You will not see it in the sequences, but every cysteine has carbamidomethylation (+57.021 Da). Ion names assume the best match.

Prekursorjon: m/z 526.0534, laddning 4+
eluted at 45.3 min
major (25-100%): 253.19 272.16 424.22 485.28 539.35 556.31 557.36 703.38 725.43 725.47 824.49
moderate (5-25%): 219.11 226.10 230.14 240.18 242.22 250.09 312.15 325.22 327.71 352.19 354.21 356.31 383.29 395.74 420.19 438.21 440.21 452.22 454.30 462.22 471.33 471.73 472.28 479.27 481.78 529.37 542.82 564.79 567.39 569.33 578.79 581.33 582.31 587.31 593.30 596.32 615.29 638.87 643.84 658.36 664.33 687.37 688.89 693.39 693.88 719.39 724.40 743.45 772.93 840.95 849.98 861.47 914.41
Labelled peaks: none
Likeliest peptide: none found
Observed mass: 2100.184 Da

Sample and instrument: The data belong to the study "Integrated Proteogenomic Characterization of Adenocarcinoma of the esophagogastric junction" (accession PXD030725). The sample material stems from Homo sapiens. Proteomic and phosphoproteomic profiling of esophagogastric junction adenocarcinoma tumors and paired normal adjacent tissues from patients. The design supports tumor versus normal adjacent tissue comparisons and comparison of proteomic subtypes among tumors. Experimental condition: material: esophagogastric junction tissue. The digestion used trypsin. Instrument: autoflex.